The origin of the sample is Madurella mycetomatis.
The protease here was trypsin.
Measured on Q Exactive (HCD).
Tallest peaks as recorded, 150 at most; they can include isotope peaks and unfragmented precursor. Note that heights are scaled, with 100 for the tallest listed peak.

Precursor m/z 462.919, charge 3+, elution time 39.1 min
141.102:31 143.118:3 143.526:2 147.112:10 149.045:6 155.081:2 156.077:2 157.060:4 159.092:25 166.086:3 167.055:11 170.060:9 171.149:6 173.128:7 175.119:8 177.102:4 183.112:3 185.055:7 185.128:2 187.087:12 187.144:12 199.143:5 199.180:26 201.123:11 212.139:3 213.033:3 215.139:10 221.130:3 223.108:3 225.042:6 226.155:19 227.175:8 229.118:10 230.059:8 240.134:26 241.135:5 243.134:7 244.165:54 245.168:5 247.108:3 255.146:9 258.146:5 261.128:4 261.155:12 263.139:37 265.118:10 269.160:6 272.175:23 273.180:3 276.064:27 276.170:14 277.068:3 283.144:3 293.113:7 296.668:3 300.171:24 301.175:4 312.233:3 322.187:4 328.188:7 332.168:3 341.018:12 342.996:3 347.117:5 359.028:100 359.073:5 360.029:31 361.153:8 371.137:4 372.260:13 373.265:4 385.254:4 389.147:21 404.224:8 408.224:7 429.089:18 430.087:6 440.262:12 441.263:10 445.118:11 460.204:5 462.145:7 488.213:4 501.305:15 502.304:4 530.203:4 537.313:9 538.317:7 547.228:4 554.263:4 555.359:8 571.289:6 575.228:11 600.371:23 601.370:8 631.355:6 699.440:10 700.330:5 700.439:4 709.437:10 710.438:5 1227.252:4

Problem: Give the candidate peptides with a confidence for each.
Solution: LWC[+57.0215]DIVVEKPK [0.99]

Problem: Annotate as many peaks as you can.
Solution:
y_1+: 147.112
y_2+: 244.165
y_3+: 372.260
y_4+: 501.305
y_5+: 600.371
y_6+: 699.440
b_2+: 300.171
b_3+: 460.204
b_4+: 575.228
y_2-H2O+: 226.155
a_2+: 272.175
internal-DIV: 328.188
internal-C[+57.0215]DI: 389.147
internal-WC[+57.0215]D: 462.145
imm W: 159.092
y_2+ iso1: 245.168
a_2+ iso1: 273.180
b_2+ iso1: 301.175
y_3+ iso1: 373.265
y_4+ iso1: 502.304
y_5+ iso1: 601.370
y_6+ iso1: 700.439